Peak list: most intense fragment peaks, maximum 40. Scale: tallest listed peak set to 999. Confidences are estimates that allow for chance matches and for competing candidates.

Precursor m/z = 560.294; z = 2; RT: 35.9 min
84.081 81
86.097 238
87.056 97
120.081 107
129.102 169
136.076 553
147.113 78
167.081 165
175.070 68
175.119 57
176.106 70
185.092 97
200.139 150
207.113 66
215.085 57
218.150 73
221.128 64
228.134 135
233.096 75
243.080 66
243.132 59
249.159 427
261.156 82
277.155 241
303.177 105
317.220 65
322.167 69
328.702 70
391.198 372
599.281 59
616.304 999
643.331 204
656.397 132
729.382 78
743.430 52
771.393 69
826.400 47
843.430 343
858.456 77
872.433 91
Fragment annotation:
y5	616.30
immonium Y	136.08
a2	249.16
b3	391.20
y7	843.43
b2	277.16
immonium L/I	86.10
int. PS-H2O	167.08
int. LN-CO	200.14
int. LN	228.13
y2	303.18
int. PS	185.09
immonium N	87.06
y6	729.38
y5-NH3	599.28
y1	175.12
y7-NH3	826.40
ID: YLNIPSEQR
Confidence in the match: medium
Close rivals: YLNLPSEQR - very low
Observed mass: 1118.573 Da

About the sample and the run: Material from Maribacter sp. MAR_2009_72 was analysed. Conditions of this sample: strain: MAR_2009_72 (DSM 29384); material: cells; medium: HaHa_100V with 0.3 g/L casamino acids; treatment: galactose; dose: 2 g/L; time: harvest at OD600 0.25. Digestion of the proteins employed trypsin. Acquisition: HCD on Q Exactive HF.